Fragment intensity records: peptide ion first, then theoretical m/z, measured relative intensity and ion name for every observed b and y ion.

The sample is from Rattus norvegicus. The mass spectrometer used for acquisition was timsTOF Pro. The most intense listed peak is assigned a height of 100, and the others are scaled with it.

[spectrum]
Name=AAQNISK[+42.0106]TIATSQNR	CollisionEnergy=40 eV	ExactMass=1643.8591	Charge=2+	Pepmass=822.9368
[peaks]
271.140 / 56 "b3"
385.183 / 83 "b4"
417.220 / 83 "y3"
498.267 / 82 "b5"
504.252 / 74 "y4"
585.299 / 56 "b6"
605.300 / 95 "y5"
676.337 / 100 "y6"
755.405 / 50 "b7"
789.421 / 80 "y7"
856.452 / 43 "b8"
890.469 / 97 "y8"
969.536 / 34 "b9"
1040.573 / 57 "b10"
1060.575 / 38 "y9"
1141.621 / 25 "b11"
1147.607 / 69 "y10"
1260.691 / 10 "y11"
1356.712 / 56 "b13"
1374.734 / 12 "y12"

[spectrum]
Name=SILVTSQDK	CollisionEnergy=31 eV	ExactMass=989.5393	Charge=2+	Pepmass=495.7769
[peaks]
201.123 / 17 "b2"
314.207 / 19 "b3"
390.198 / 13 "y3"
413.276 / 5 "b4"
477.230 / 14 "y4"
514.324 / 12 "b5"
578.278 / 45 "y5"
601.356 / 3 "b6"
677.346 / 11 "y6"
790.430 / 100 "y7"
844.441 / 5 "b8"

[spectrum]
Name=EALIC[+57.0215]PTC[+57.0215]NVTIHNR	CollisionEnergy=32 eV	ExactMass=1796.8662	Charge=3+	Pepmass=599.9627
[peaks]
314.171 / 55 "b3"
426.221 / 52 "y3"
539.305 / 54 "y4"
606.301 / 79 "y10 2+"
640.353 / 100 "y5"
686.316 / 97 "y11 2+"
739.421 / 39 "y6"
742.858 / 71 "y12 2+"
853.464 / 63 "y7"
1013.495 / 34 "y8"
1059.460 / 25 "b9"
1114.542 / 7 "y9"
1211.595 / 27 "y10"
1371.626 / 38 "y11"

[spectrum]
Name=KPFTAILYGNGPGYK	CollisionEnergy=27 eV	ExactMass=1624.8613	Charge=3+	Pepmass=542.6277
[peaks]
373.223 / 100 "b3"
474.271 / 33 "b4"
521.272 / 38 "y5"
545.308 / 51 "b5"
635.315 / 64 "y6"
658.392 / 29 "b6"
692.336 / 68 "y7"
771.476 / 48 "b7"
855.400 / 49 "y8"
934.540 / 51 "b8"
968.484 / 39 "y9"

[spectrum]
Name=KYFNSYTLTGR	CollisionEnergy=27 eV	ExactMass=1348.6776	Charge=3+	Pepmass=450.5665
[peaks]
333.188 / 87 "y3"
439.234 / 86 "b3"
446.272 / 47 "y4"
509.256 / 87 "b8 2+"
547.320 / 100 "y5"
640.309 / 57 "b5"
797.415 / 51 "y7"
803.372 / 60 "b6"
904.420 / 49 "b7"

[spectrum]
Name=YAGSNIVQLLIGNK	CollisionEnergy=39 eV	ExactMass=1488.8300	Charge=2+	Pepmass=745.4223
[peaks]
261.156 / 70 "y2"
292.129 / 100 "b3"
318.177 / 94 "y3"
431.261 / 43 "y4"
544.345 / 67 "y5"
606.288 / 45 "b6"
657.429 / 93 "y6"
705.357 / 53 "b7"
785.488 / 24 "y7"
833.415 / 70 "b8"
884.556 / 43 "y8"
997.640 / 40 "y9"
1111.683 / 71 "y10"
1255.737 / 62 "y12"

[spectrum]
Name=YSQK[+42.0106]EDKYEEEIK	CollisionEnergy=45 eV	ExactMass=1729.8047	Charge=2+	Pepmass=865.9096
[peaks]
251.103 / 60 "b2"
260.197 / 45 "y2"
389.239 / 74 "y3"
518.282 / 50 "y4"
647.325 / 73 "y5"
678.309 / 44 "b5"
793.336 / 68 "b6"
810.388 / 22 "y6"
921.431 / 81 "b7"
938.483 / 62 "y7"
1053.510 / 19 "y8"
1084.495 / 37 "b8"
1182.552 / 52 "y9"
1342.580 / 50 "b10"
1352.658 / 28 "y10"
1471.622 / 100 "b11"
1480.717 / 37 "y11"
1584.706 / 23 "b12"

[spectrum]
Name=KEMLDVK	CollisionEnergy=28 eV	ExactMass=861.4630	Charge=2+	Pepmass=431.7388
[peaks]
246.181 / 100 "y2"
361.208 / 57 "y3"
389.185 / 63 "b3"
474.292 / 53 "y4"
502.269 / 32 "b4"
605.333 / 71 "y5"
617.296 / 84 "b5"
716.365 / 34 "b6"
734.375 / 28 "y6"

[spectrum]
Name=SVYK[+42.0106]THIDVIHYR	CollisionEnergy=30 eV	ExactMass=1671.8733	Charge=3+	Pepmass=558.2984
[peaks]
338.182 / 23 "y2"
436.237 / 34 "b7 2+"
458.256 / 56 "y7 2+"
475.241 / 27 "y3"
526.785 / 38 "y8 2+"
577.309 / 15 "y9 2+"
588.325 / 56 "y4"
662.362 / 31 "y10 2+"
687.394 / 33 "y5"
743.894 / 100 "y11 2+"
802.421 / 41 "y6"
915.505 / 32 "y7"
1052.564 / 13 "y8"
1153.611 / 18 "y9"